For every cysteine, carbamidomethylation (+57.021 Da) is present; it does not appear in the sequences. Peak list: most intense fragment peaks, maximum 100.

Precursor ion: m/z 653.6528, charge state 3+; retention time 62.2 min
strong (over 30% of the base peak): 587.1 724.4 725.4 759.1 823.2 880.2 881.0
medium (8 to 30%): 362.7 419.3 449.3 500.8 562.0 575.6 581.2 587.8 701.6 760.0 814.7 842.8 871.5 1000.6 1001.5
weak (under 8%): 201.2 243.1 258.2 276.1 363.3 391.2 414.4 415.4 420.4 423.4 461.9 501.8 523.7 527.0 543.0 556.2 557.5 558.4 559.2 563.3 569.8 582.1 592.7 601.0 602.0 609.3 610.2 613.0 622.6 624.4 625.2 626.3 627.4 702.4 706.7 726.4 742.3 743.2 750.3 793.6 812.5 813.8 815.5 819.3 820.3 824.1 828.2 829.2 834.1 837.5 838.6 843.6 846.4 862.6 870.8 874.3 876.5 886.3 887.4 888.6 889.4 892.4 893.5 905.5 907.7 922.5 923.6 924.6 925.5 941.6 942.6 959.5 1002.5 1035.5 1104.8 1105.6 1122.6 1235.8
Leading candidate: SLNQDSNSIYIPHVDEK
Reliability: confident, 99%
Monoisotopic mass: 1957.9381 Da
Matched intensity: 54%
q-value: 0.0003
Species: Mesomycoplasma hyopneumoniae
Measured neutral mass: 1957.937 Da
Order not fixed by the main ion series: S1-L2, Q4-D5, S6-S8, P12-V14, E16-K17
Ions assigned:
201.2 → b(2)
276.1 → y(2)
362.7 → y(6)²⁺
391.2 → y(3)
419.3 → y(7)²⁺
500.8 → y(8)²⁺
562.0 → b(10)²⁺
587.1 → y(15)³⁺
701.6 → y(12)²⁺
724.4 → y(6)
725.4 → y(6) iso1
759.1 → y(13)²⁺ or b(7)
823.2 → y(14)²⁺
837.5 → y(7)
842.8 → b(15)²⁺
846.4 → b(8)
880.2 → y(15)²⁺
959.5 → b(9)
1000.6 → y(8)
1001.5 → y(8) iso1
1122.6 → b(10)

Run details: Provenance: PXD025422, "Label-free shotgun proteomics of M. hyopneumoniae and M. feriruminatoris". The study covers Mesomycoplasma hyopneumoniae 232 and Mycoplasma feriruminatoris. Recorded for this sample: strain: 232; material: cells; medium: Hayflick medium without glucose with 0.5% sodium pyruvate; time: 48 h growth. The digestion used trypsin. Instrument: LTQ Orbitrap Velos (fragmentation by CID). Fragment masses are of low resolution, good to about 0.5 m/z.